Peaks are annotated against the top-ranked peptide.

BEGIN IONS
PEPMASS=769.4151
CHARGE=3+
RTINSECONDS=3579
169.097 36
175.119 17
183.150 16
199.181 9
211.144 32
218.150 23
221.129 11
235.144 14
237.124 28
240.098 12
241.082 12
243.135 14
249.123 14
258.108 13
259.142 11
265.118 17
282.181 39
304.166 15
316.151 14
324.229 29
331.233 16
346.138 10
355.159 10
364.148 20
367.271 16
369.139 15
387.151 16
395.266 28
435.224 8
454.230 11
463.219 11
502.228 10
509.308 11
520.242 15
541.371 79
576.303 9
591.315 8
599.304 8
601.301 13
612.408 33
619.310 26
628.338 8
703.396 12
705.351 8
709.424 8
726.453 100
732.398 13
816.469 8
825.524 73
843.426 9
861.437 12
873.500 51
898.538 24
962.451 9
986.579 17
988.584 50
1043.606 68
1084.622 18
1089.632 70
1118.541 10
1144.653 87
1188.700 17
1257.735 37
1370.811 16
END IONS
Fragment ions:
y2 +AK 218.150
y3 +L 331.233
y5 +PL 541.371
y6 +A 612.408
y7 +N 726.453
y8 +V 825.524
y9 +Y 988.584
y10 +T 1089.632
y11 +V 1188.700
b3 +GVF 304.166
b5 +TD 520.242
b6 +V 619.310
b7 +I 732.398
b8 +E 861.437
b10 +EQ 1118.541
y7-NH3 709.424
b5-H2O 502.228
b6-H2O 601.301
b8-H2O 843.426
a6 591.315
int. AP 169.097
int. PL-CO 183.150
int. PL 211.144
int. FT-CO 221.129
int. TY-CO 237.124
int. EQ-H2O 240.098
int. IE 243.135
int. FT 249.123
int. EQ 258.108
int. TY 265.118
int. APL 282.181
int. TDV 316.151
int. PLL 324.229
int. FTD-H2O 346.138
int. FTD 364.148
int. EEQ-H2O 369.139
int. EEQ 387.151
int. APLL 395.266
int. VFTD 463.219
Leading candidate: GVFTDVIEEQVTYVNAPLLAK 99%
PTMs: none; Calculated mass: 2305.2206 Da; Error: +1.3 ppm; Intensity explained: 66%; Bond coverage: 14 of 20; From protein: D-3-phosphoglycerate dehydrogenase (serA, Q0RDI9); Order not fixed by the main ion series: G1-F3, T4-D5, E9-Q10, P17-L18, A20-K21
Probably co-isolated: ADPAVWPLLLDATR, 2+, precursor 769.42. Ions: y1 175.119, b4 355.159, b5 454.230, y8 898.538, y9 1084.622

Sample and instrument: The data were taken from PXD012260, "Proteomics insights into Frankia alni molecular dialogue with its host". Sampled organism(s): Frankia alni ACN14a. Sample conditions: strain: ACN14a. Peptides were produced with trypsin as the protease. Data were collected on Q Exactive.